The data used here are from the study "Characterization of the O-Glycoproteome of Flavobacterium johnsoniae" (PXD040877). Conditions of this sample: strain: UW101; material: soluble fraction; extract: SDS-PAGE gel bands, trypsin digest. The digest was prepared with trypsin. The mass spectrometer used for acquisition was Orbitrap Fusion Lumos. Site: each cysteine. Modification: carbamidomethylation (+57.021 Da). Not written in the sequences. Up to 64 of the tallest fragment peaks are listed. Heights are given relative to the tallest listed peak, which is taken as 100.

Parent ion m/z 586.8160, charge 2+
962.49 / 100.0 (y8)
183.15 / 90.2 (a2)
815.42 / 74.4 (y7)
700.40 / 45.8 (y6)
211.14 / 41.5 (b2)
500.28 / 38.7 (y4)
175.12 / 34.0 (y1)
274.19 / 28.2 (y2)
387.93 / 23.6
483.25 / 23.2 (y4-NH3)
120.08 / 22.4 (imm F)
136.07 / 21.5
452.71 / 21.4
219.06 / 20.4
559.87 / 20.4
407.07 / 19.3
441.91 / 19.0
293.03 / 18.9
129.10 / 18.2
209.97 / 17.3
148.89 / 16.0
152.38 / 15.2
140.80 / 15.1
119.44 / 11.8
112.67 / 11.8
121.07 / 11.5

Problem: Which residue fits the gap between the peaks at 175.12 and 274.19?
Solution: Measured gap 99.07 versus residue mass 99.07: a match to valine (V).

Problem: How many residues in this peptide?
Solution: 10 amino acid residues.

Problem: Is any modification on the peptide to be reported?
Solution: No.

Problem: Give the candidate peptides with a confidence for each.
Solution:
#1 PLFDSLPEVR	99%

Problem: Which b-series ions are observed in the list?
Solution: b2.

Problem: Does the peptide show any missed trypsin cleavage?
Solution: Zero missed sites.

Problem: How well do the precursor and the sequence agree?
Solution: Using the theoretical m/z of 586.8191, one obtains an error of -5.3 ppm.